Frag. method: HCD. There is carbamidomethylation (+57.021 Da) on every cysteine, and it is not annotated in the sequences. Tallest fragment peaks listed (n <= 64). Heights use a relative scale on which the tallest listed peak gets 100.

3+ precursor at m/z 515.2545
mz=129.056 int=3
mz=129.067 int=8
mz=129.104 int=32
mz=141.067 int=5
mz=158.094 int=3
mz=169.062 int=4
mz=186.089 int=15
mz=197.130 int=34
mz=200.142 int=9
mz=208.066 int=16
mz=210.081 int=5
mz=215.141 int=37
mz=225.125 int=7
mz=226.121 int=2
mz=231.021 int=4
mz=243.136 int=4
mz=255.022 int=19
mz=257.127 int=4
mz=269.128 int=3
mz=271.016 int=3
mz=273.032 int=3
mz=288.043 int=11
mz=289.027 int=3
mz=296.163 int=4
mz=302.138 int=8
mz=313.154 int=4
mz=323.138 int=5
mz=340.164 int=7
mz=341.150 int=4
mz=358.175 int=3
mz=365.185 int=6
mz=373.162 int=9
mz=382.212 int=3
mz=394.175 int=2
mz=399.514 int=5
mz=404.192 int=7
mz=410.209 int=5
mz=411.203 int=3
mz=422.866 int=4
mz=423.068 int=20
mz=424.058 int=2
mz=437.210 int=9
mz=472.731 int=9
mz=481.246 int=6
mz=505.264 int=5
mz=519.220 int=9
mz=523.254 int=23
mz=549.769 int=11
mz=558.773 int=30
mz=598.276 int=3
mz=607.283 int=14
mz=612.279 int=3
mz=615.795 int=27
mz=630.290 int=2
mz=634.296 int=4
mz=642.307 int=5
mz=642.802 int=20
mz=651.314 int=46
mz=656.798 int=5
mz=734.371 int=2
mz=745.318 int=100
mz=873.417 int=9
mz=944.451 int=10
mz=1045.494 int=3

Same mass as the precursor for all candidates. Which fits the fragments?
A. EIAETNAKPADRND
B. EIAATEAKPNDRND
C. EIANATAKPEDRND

Option C. The matched b and y ions number 5 for A, 5 for B and 14 for C.

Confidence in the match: very high
Peak labels: 158.094 is AN-CO internal, 186.089 is AN internal, 200.142 is AK internal, 215.141 is a_2, 225.125 is b_2-H2O, 243.136 is b_2, 257.127 is ANA internal, 296.163 is b_3-H2O, 358.175 is ANAT internal, 373.162 is y_6++, 404.192 is y_3, 410.209 is b_4-H2O, 437.210 is y_7++, 472.731 is y_8++, 481.246 is b_5-H2O, 519.220 is y_4, 523.254 is y_9++, 549.769 is y_10-H2O++, 558.773 is y_10++, 607.283 is y_11-NH3++, 612.279 is PEDRN internal, 615.795 is y_11++, 642.307 is y_12-H2O++, 642.802 is y_12-NH3++, 651.314 is y_12++, 745.318 is y_6, 873.417 is y_7, 944.451 is y_8, 1045.494 is y_9